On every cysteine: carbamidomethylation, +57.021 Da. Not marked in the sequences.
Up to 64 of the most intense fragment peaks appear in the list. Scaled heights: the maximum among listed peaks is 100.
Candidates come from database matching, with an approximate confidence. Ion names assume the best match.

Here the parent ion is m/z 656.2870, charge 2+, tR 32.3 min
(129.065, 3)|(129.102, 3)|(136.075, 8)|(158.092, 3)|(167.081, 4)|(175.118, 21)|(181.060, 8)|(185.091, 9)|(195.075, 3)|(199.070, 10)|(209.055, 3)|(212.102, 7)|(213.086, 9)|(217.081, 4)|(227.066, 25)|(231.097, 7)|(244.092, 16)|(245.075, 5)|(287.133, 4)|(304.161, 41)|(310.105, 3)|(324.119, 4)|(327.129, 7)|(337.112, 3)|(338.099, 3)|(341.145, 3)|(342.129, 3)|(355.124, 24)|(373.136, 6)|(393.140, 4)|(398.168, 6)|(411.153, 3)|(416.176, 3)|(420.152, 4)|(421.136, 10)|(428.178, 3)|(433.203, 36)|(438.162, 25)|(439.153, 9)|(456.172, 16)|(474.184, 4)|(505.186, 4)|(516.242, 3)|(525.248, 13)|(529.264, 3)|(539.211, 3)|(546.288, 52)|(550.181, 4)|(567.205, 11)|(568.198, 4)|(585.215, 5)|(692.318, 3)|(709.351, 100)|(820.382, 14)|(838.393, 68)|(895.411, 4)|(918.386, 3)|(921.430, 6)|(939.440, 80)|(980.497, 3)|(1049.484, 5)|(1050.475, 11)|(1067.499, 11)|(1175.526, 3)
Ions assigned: 175.118 y1 +R, 304.161 y2 +E, 433.203 y3 +E, 546.288 y4 +L, 709.351 y5 +Y, 838.393 y6 +E, 939.440 y7 +T, 1067.499 y8 +Q, 245.075 b2 +ED, 373.136 b3 +Q, 474.184 b4 +T, 158.092 y1-NH3, 287.133 y2-NH3, 416.176 y3-NH3, 529.264 y4-NH3, 692.318 y5-NH3, 820.382 y6-H2O, 921.430 y7-H2O, 1049.484 y8-H2O, 1050.475 y8-NH3, 525.248 y8-H2O++, 227.066 b2-H2O, 355.124 b3-H2O, 456.172 b4-H2O, 585.215 b5-H2O, 217.081 a2, 213.086 int TE-H2O, 231.097 int TE, 244.092 int DQ, 136.075 imm. Y
Best candidate: EDQTEYLEER (secure, 99%)
Modified residues: none; Formula: C54H82N14O24; Mass error: -2.4 ppm; Explained intensity: 77%; Residues whose order the peaks leave open: E1-D2

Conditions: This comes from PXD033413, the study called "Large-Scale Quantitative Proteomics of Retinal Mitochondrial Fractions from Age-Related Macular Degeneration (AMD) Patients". Species of origin: Homo sapiens. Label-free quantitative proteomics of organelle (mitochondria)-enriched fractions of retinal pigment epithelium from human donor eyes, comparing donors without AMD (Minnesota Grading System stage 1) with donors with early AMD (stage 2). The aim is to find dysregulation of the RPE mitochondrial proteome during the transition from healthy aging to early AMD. Conditions of this sample: material: retinal pigment epithelium, organelle-enriched fraction; clinical group: early AMD (Minnesota Grading System stage 2). enzyme=trypsin. Instrument of acquisition: Orbitrap Fusion Lumos.